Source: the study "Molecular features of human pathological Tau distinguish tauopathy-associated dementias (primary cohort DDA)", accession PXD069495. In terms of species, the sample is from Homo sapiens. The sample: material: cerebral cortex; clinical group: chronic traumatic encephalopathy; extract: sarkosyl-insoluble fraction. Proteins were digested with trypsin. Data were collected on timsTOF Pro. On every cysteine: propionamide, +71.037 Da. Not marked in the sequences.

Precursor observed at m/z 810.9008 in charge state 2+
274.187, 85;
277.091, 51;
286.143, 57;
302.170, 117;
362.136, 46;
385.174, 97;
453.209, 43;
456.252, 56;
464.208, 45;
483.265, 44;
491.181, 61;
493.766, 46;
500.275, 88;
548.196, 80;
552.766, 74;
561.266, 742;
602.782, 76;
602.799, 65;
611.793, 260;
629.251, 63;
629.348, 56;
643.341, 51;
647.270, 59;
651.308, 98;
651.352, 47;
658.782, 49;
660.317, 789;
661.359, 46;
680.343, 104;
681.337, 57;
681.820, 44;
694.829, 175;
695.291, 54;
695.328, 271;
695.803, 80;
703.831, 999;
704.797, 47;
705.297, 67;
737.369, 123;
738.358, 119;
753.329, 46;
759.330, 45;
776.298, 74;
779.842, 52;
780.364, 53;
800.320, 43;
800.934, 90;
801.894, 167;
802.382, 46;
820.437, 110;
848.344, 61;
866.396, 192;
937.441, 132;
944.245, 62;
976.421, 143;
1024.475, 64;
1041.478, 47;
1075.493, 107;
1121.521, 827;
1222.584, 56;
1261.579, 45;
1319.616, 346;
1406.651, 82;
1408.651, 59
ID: TLSPTPSAEGYQDVR 0.99
Monoisotopic mass: 1619.7791 Da; Precursor error: +4.9 ppm; Backbone bonds with an ion: 10 of 14; Organism: Homo sapiens; Neutral mass: 1619.787 Da; Order not fixed by the main ion series: T1-L2, Y11-D13, V14-R15
Interpreted peaks: y2 274.187, y5 680.343, y6 737.369, y7 866.396, y8 937.441, y9 1024.475, y10 1121.521, y10++ 561.266, y11 1222.584, y11++ 611.793, y12 1319.616, y12++ 660.317, y13 1406.651, y13++ 703.831, b3 302.170, b5 500.275, y11-H2O++ 602.782, y12-H2O++ 651.308, y13-H2O++ 694.829, y13-NH3++ 695.328, p-H2O++ 801.894, p-NH3++ 802.382, int(SPT) 286.143, int(PSAE) 385.174